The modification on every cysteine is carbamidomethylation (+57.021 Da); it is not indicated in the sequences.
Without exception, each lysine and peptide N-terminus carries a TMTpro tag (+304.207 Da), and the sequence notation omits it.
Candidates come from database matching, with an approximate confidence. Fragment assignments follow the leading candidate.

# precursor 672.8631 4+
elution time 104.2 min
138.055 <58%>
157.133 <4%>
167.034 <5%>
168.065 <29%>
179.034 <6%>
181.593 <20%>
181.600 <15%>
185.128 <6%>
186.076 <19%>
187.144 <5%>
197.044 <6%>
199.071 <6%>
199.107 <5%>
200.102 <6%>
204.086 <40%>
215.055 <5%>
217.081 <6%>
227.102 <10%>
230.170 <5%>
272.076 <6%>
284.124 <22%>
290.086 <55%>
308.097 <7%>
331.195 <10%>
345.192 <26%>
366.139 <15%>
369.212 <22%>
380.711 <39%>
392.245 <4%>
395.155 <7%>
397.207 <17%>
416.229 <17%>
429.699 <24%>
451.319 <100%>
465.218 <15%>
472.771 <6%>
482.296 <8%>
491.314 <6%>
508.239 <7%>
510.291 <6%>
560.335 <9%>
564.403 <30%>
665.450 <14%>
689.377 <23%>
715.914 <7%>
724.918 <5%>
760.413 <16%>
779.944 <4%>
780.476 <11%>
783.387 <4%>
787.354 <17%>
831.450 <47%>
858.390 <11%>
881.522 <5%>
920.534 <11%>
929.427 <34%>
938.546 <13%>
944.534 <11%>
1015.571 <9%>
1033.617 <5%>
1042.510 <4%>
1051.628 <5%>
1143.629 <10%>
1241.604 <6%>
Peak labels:
* 157.133 = AL-CO internal
* 185.128 = AL internal
* 199.071 = TD-H2O internal
* 199.107 = PE-CO internal
* 200.102 = AQ internal
* 217.081 = TD internal
* 227.102 = PE internal
* 284.124 = PEG internal
* 392.245 = b1
* 397.207 = PEGL internal
* 451.319 = y1
* 491.314 = b2
* 510.291 = PEGLL internal
* 560.335 = b3-H3PO4
* 564.403 = y2
* 665.450 = y3
* 689.377 = b4-H3PO4
* 760.413 = b5-H3PO4
* 780.476 = y4
* 787.354 = b4
* 831.450 = b6-H3PO4
* 858.390 = b5
* 881.522 = y5
* 920.534 = y6-H2O
* 929.427 = b6
* 938.546 = y6
* 944.534 = b7-H3PO4
* 1015.571 = b8-H3PO4
* 1033.617 = y7-H2O
* 1042.510 = b7
* 1051.628 = y7
* 1143.629 = b9-H3PO4
* 1241.604 = b9
Hits:
* SVS[Phospho]EAALAQPEGLLGTDTLK: secure
PTMs: phosphorylation on S3; Monoisotopic mass: 2687.4280 Da; Share of listed intensity explained: 50%; Cleavages seen: 14 of 19; Source protein: Hormone-sensitive lipase (Lipe, P54310); Location: 557-576; Organism: Mus musculus; Measured neutral mass: 2687.423 Da

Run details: Organism of origin: Mus musculus. Experimental condition: strain: Collaborative Cross strains (mixed in multiplex); material: heart; treatment: fasted 6 hours; extract: Fe-NTA phosphopeptide enrichment; multiplexed samples: male and female mice of 58 Collaborative Cross strains plus pooled reference. For digestion, trypsin was used. Fragmentation was done with HCD.